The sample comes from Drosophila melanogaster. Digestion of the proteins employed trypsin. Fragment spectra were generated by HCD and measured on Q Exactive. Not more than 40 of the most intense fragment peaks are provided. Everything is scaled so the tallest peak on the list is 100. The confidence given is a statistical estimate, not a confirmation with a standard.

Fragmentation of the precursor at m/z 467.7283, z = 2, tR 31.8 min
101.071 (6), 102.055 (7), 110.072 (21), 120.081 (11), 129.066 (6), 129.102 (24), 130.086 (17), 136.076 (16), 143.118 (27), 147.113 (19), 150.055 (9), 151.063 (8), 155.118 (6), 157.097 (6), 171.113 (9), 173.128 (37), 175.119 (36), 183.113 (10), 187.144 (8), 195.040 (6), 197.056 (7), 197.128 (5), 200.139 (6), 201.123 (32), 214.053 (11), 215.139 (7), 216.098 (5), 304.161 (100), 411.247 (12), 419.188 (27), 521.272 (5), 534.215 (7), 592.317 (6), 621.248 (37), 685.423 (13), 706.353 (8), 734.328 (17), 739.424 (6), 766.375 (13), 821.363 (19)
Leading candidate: LSISDN[Deamidated]ER (prob. 99%)
Calculated monoisotopic mass: 933.4403 Da
Mass error: +1.8 ppm
Bonds covered: 7 of 7
Protein: Cyclic GMP-AMP synthase-like protein (CG7194, Q9VSH0)
Residues: 14-21
Species: Drosophila melanogaster
Observed mass: 933.442 Da
Interpreted peaks: 102.055 (imm. E) | 173.128 (a2) | 175.119 (y1) | 183.113 (b2-H2O) | 201.123 (b2) | 304.161 (y2) | 419.188 (y3) | 534.215 (y4) | 621.248 (y5) | 734.328 (y6) | 821.363 (y7)